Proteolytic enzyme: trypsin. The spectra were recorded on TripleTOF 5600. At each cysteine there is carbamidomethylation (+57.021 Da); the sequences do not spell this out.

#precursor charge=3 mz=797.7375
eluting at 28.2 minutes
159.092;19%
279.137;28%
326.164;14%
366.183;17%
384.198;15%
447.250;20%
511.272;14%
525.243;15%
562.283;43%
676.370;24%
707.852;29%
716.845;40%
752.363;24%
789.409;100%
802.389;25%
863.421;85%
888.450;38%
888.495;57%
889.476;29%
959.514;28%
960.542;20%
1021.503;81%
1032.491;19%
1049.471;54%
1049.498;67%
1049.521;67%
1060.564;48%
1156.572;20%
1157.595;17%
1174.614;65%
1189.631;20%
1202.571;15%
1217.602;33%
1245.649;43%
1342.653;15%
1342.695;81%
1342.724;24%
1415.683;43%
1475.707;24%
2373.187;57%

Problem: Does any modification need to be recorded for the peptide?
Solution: No, none to report.

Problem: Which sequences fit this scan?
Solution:
  WRPFEFWPANTAVNIDAAGTK	0.99

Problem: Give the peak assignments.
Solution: y8 789.409, b6 863.421, a7 1021.503, y14 1342.695, b7 1049.498, y12 1174.614, y11 1060.564, y6 562.283, y13 1245.649, b11++ 716.845, b9 1217.602, y10 959.514, b12++ 752.363, y5 447.250, imm(W) 159.092, y12-NH3 1157.595, b2-NH3 326.164

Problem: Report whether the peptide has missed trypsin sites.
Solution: No, none.

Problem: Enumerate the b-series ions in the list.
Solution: b6, b7, b9, b11 and b12.